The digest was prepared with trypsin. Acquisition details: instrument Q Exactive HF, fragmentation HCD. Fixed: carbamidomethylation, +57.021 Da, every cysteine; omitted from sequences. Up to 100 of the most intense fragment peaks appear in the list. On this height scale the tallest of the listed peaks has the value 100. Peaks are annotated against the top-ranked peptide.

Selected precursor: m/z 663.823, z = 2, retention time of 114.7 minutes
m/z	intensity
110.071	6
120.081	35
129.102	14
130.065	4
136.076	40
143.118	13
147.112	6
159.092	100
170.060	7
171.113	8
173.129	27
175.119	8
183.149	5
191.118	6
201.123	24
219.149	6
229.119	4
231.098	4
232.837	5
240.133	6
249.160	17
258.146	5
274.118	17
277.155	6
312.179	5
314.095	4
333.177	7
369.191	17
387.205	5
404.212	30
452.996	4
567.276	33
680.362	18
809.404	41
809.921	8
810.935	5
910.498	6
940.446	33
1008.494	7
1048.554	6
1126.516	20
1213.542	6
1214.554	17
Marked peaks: y1 +K at 147.112, y3 +GE at 333.177, y4 +A at 404.212, y5 +Y at 567.276, y6 +I at 680.362, y7 +E at 809.404, y8 +M at 940.446, y9 +W at 1126.516, y10 +S at 1213.542, b2 +IS at 201.123, b3 +W at 387.205, y1-H2O at 129.102, y2-H2O at 258.146, b3-H2O at 369.191, a2 at 173.129, int IY-CO at 249.160, int SW at 274.118, int IY at 277.155, imm. Y at 136.076, imm. W at 159.092
Top candidate: ISWMEIYAGEK
How sure: 99%
Modified residues: none; Monoisotopic mass: 1325.6326 Da; Share of listed intensity explained: 72%; Cleavages seen: 9 of 10; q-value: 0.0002; Stretches of unproven order: G9-E10